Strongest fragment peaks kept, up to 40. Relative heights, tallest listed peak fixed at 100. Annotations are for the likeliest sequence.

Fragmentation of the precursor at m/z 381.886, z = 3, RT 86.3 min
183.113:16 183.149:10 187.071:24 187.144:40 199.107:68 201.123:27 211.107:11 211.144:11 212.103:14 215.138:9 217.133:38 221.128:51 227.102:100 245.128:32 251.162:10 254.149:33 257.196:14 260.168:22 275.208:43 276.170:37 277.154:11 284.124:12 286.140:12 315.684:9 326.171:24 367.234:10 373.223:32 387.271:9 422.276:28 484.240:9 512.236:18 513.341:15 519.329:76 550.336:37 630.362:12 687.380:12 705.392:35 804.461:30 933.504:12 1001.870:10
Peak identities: y2+ = 275.21 | y3+ = 422.28 | y4+ = 519.33 | y4++ = 260.17 | y6+ = 705.39 | y7+ = 804.46 | y8+ = 933.50 | b2+ = 211.14 | y2-H2O+ = 257.20 | y5-H2O+ = 630.36 | y5-H2O++ = 315.68 | y6-H2O+ = 687.38 | a2+ = 183.15 | int GEP = 284.12 | int EVG = 286.14 | int PEV = 326.17 | int PFK = 373.22 | int PEVGE = 512.24
Top candidate: LPEVGEPFKK
Probability correct: 0.99
Not ruled out: none found
Modified residues: none
Monoisotopic mass: 1142.6336 Da
Share of listed intensity explained: 40%
Protein: Chlorophyllide reductase, BchX subunit (bchX, Q8KCJ6)
Location: 254-263
Neutral mass: 1142.636 Da
Order not shown by the fragments: L1-P2, G5-E6

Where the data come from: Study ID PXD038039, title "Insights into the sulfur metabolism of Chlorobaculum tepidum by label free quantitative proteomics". Species: Chlorobaculum tepidum TLS. Label-free proteomics of the green sulfur bacterium Chlorobaculum tepidum at different metabolic states: sulfur production (10 h), start (20 h) and end (40 h) of sulfur consumption after incubation. Whole cell lysates and purified extracellular sulfur globules were analysed. Sample conditions: material: whole cell lysate; time: 40 hours post incubation. Digestion: trypsin. The spectra were recorded with HCD fragmentation.